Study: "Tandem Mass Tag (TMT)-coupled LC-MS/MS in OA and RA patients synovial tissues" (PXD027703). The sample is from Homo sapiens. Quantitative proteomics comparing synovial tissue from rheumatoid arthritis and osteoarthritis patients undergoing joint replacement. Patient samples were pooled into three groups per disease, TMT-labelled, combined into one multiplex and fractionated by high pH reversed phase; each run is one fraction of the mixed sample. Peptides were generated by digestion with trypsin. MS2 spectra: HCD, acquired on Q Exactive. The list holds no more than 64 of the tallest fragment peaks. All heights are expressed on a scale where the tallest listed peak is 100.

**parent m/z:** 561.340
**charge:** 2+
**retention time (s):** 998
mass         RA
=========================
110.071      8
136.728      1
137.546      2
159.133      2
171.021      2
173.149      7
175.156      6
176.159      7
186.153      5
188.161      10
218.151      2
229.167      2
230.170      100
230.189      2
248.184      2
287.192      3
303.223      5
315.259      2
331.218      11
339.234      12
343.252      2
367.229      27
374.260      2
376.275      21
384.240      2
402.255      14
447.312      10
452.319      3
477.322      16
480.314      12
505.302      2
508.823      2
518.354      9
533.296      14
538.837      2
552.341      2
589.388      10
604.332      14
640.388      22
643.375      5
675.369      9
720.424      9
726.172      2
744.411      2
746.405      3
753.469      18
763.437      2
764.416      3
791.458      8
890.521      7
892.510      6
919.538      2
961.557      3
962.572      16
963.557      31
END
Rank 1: (tmt)-TAMAAAK(tmt) (high)
Explained intensity: 49%
Backbone bonds with an ion: 6 of 6
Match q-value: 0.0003
Species: Homo sapiens
Observed mass: 1120.665 Da
Order not fixed by the main ion series: none
Fragment matches: intact tag = 230.170, a1 = 303.223, b1 = 331.218, a2 = 374.260, y1 = 376.275, b2-H2O = 384.240, b2 = 402.255, y2 = 447.312, a3 = 505.302, y3 = 518.354, b3 = 533.296, prec-H2O++ = 552.341, y4 = 589.388, b4 = 604.332, b5 = 675.369, y5 = 720.424, b6 = 746.405, y6 = 791.458